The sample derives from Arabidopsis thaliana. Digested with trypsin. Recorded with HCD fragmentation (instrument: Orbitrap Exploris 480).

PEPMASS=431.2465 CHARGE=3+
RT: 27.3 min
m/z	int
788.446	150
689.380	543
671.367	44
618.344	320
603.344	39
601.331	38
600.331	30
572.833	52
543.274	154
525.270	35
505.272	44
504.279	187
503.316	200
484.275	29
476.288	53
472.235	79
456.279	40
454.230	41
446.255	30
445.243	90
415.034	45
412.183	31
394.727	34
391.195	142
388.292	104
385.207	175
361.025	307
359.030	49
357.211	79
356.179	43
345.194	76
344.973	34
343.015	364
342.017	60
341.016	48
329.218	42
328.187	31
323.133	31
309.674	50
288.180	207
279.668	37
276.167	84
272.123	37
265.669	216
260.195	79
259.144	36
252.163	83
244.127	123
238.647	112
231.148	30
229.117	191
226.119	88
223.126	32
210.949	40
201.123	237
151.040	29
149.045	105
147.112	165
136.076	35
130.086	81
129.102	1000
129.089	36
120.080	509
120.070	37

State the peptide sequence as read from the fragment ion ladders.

A neutral mass of 1290.718 Da follows from the precursor at m/z 431.2465 with charge 3+.

y-ion series, C-terminus onward, starting at 19.018 (water plus a proton):
y1 147.112: +128.094 = K
y2 260.195: +113.083 = L/I
y3 388.292: +128.097 = K
y4 503.316: +115.024 = D
y5 618.344: +115.028 = D
y6 689.380: +71.036 = A
y7 788.446: +99.066 = V
MH+ minus the last y ion: 503.28 = an unread stretch

Reading from the N-terminal end, the b series starts at a proton (1.007):
b2 276.167: +275.160 = maybe F + K; order not shown
b3 391.195: +115.028 = D
b4 504.279: +113.084 = L/I
b5 603.344: +99.065 = V

Reading, N- to C-terminus: <275.160>DLVADDKLK (unresolved stretches are given as masses). Each L may be isoleucine.

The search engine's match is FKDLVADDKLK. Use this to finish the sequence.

Gap 275.160 -> FK (275.163)
The peptide's calculated mass is 1290.718 Da.

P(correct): 0.99
Fragment assignments: 120.080 immonium F, 129.102 y1-H2O, 130.086 y1-NH3, 147.112 y1, 201.123 internal DL-CO, 229.117 internal DL, 244.127 b4-NH3(2+), 252.163 y4(2+), 259.144 b2-NH3, 260.195 y2, 276.167 b2, 309.674 y5(2+), 328.187 internal DLV, 345.194 y6(2+), 357.211 internal KDL, 388.292 y3, 391.195 b3, 394.727 y7(2+), 456.279 internal KDLV, 472.235 internal DDKL, 503.316 y4, 504.279 b4, 572.833 y10(2+), 600.331 y5-H2O, 603.344 b5, 618.344 y5, 671.367 y6-H2O, 689.380 y6, 788.446 y7